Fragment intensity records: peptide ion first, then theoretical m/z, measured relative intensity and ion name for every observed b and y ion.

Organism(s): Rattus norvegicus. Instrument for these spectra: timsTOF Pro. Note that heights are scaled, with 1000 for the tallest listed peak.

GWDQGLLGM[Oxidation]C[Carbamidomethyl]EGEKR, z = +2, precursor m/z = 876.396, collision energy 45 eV
m=544.215 i=442 "b5+"
m=618.321 i=663 "y5+"
m=657.299 i=1000 "b6+"
m=778.351 i=604 "y6+"
m=982.408 i=582 "y8+"
m=1095.492 i=116 "y9+"
m=1208.576 i=105 "y10+"
m=1263.513 i=267 "b11+"
m=1265.598 i=488 "y11+"
m=1393.656 i=721 "y12+"

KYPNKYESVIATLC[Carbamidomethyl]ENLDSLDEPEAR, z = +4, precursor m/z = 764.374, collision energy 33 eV
m=472.251 i=737 "y4+"
m=505.751 i=669 "b8++"
m=601.294 i=102 "y5+"
m=611.827 i=1000 "b10++"
m=647.346 i=534 "b11++"
m=697.869 i=915 "b12++"
m=716.321 i=890 "y6+"
m=754.411 i=720 "b13++"
m=829.405 i=771 "y7+"
m=834.427 i=347 "b14++"
m=898.948 i=636 "b15++"
m=916.437 i=542 "y8+"
m=923.462 i=517 "b7+"
m=955.969 i=746 "b16++"
m=1012.512 i=652 "b17++"
m=1031.464 i=356 "y9+"
m=1070.025 i=831 "b18++"
m=1109.563 i=356 "b9+"
m=1144.548 i=381 "y10+"

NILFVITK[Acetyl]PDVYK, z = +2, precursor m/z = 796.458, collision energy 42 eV
m=228.134 i=365 "b2+"
m=310.176 i=433 "y2+"
m=341.218 i=556 "b3+"
m=409.245 i=781 "y3+"
m=488.287 i=1000 "b4+"
m=524.271 i=657 "y4+"
m=587.355 i=624 "b5+"
m=621.324 i=904 "y5+"
m=700.439 i=292 "b6+"
m=791.430 i=674 "y6+"
m=801.487 i=202 "b7+"
m=892.477 i=579 "y7+"
m=971.592 i=332 "b8+"
m=1005.562 i=691 "y8+"
m=1104.630 i=522 "y9+"
m=1251.698 i=191 "y10+"
m=1364.782 i=135 "y11+"

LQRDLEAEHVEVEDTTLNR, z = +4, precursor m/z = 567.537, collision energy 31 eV
m=402.246 i=609 "y3+"
m=503.294 i=1000 "y4+"
m=546.775 i=804 "b9++"
m=604.341 i=457 "y5+"
m=626.362 i=283 "b5+"
m=710.365 i=783 "b12++"
m=719.368 i=228 "y6+"
m=755.405 i=228 "b6+"
m=955.484 i=652 "b8+"
m=1092.543 i=511 "b9+"

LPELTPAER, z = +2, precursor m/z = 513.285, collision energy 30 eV
m=211.144 i=798 "b2+"
m=304.162 i=353 "y2+"
m=340.187 i=933 "b3+"
m=453.271 i=344 "b4+"
m=472.251 i=1000 "y4+"
m=554.318 i=395 "b5+"
m=573.299 i=689 "y5+"
m=686.383 i=647 "y6+"
m=815.426 i=790 "y7+"
m=912.479 i=697 "y8+"

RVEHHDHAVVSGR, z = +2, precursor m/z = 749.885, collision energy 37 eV
m=385.219 i=1000 "b3+"
m=725.405 i=651 "y7+"
m=774.364 i=907 "b6+"
m=911.423 i=802 "b7+"
m=977.491 i=791 "y9+"
m=1114.550 i=860 "y10+"

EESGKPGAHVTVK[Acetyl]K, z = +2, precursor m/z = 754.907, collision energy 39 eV
m=259.092 i=249 "b2+"
m=317.218 i=272 "y2+"
m=346.124 i=335 "b3+"
m=403.146 i=243 "b4+"
m=416.287 i=262 "y3+"
m=517.334 i=229 "y4+"
m=531.241 i=355 "b5+"
m=616.403 i=156 "y5+"
m=628.294 i=143 "b6+"
m=753.462 i=312 "y6+"
m=756.352 i=96 "b8+"
m=824.499 i=169 "y7+"
m=881.520 i=153 "y8+"
m=893.411 i=193 "b9+"
m=978.573 i=1000 "y9+"
m=992.480 i=359 "b10+"
m=1093.527 i=203 "b11+"
m=1106.668 i=199 "y10+"
m=1163.690 i=183 "y11+"
m=1192.596 i=153 "b12+"
m=1250.722 i=146 "y12+"
m=1362.701 i=96 "b13+"

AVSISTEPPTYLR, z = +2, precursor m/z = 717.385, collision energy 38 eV
m=371.229 i=103 "b4+"
m=649.367 i=547 "y5+"
m=688.351 i=205 "b7+"
m=746.420 i=1000 "y6+"
m=875.462 i=547 "y7+"
m=976.510 i=385 "y8+"
m=1063.542 i=675 "y9+"
m=1176.626 i=205 "y10+"
m=1263.658 i=282 "y11+"

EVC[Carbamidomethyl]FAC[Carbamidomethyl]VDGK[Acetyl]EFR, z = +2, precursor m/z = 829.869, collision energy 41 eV
m=229.118 i=570 "b2+"
m=322.187 i=285 "y2+"
m=389.149 i=676 "b3+"
m=451.230 i=341 "y3+"
m=536.217 i=346 "b4+"
m=607.254 i=525 "b5+"
m=621.336 i=385 "y4+"
m=678.357 i=659 "y5+"
m=767.285 i=648 "b6+"
m=793.384 i=1000 "y6+"
m=866.354 i=190 "b7+"
m=892.452 i=514 "y7+"
m=981.380 i=218 "b8+"
m=1038.402 i=134 "b9+"
m=1052.483 i=564 "y8+"
m=1123.520 i=604 "y9+"
m=1208.507 i=56 "b10+"
m=1270.589 i=503 "y10+"
m=1430.619 i=246 "y11+"

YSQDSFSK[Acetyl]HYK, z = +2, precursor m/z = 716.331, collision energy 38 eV
m=310.176 i=548 "y2+"
m=447.235 i=556 "y3+"
m=494.188 i=571 "b4+"
m=581.220 i=452 "b5+"
m=617.341 i=651 "y4+"
m=704.373 i=389 "y5+"
m=851.441 i=452 "y6+"
m=938.473 i=460 "y7+"
m=985.426 i=444 "b8+"
m=1053.500 i=1000 "y8+"
m=1122.485 i=246 "b9+"
m=1181.559 i=532 "y9+"
m=1268.591 i=460 "y10+"